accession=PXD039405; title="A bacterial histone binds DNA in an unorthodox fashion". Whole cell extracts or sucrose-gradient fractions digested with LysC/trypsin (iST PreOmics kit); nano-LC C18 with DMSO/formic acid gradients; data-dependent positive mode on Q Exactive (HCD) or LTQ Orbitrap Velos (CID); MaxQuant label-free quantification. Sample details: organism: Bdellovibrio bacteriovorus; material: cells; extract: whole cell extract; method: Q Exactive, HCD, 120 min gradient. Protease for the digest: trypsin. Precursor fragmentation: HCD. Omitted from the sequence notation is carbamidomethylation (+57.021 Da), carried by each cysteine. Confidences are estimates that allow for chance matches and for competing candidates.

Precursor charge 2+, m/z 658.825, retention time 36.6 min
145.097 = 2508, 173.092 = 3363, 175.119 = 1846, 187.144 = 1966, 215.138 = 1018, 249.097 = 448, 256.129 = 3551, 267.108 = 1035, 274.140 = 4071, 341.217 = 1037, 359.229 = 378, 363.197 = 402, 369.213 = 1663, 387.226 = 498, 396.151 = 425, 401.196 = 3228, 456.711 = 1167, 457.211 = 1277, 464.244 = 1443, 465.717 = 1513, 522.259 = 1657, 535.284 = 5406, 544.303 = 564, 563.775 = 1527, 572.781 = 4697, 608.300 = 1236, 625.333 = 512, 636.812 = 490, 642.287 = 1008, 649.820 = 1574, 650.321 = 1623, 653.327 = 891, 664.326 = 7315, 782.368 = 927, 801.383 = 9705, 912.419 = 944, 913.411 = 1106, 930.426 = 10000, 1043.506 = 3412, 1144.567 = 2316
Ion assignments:
y1 +R: 175.119
y3 +TS: 363.197
y4 +T: 464.244
y5 +A: 535.284
y6 +E: 664.326
y7 +H: 801.383
y7++: 401.196
y8 +E: 930.426
y8++: 465.717
y9 +I: 1043.506
y9++: 522.259
y10 +T: 1144.567
y10++: 572.781
y11++ +A: 608.300
b2 +TA: 173.092
b3 +T: 274.140
b4 +I: 387.226
b6 +EH: 653.327
b7 +E: 782.368
y8-H2O: 912.419
y8-H2O++: 456.711
y10-H2O++: 563.775
b3-H2O: 256.129
b4-H2O: 369.213
a2: 145.097
a4: 359.229
a6: 625.333
precursor-H2O++: 649.820
int. TI-CO: 187.144
int. TI: 215.138
int. EH-H2O: 249.097
int. EH: 267.108
int. EHE: 396.151
y8-H2O++ 13C: 457.211
precursor-H2O++ 13C: 650.321
Best match: TATIEHEATTSR (70%); alternatively TATLEHEATTSR (25%)
The I/L forms fit the peaks equally well.